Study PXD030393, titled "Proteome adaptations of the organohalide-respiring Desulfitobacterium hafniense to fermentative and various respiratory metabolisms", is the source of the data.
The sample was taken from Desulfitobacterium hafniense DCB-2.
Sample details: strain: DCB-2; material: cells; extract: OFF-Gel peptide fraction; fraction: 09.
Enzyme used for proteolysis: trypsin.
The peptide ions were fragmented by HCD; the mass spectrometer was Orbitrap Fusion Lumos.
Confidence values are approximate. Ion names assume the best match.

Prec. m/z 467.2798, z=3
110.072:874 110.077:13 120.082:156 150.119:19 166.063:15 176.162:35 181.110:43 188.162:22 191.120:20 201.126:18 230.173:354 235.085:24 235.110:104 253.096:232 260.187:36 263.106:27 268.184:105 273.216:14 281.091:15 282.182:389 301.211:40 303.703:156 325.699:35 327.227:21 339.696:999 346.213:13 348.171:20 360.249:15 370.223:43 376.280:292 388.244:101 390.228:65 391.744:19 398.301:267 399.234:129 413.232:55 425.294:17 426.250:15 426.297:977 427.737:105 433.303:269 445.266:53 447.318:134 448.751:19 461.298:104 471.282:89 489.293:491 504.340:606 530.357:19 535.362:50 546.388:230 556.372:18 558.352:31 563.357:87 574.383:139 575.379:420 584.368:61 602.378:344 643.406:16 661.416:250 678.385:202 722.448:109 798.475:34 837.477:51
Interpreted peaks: 339.70 -> b4++, 426.30 -> b2, 110.07 -> Imm-H, 504.34 -> y3, 575.38 -> y4, 282.18 -> b3++, 230.17 -> tag ion, 376.28 -> y1, 398.30 -> a2, 253.10 -> HD internal, 678.39 -> b4, 120.08 -> Imm-F, 447.32 -> y2, 722.45 -> y5, 235.11 -> DF-CO internal, 563.36 -> b3, 413.23 -> b5++, 837.48 -> y6, 535.36 -> a3, 558.35 -> y4-NH3, 263.11 -> DF internal, 327.23 -> b1, 448.75 -> b6++
Leading candidate: (+229.16)-PVHDFAGAK(+229.16)
Estimated confidence: firm
Calculated mass: 1398.8025 Da | Backbone bonds with an ion: 8 of 8 | Organism: Desulfitobacterium hafniense | Order not fixed by the main ion series: none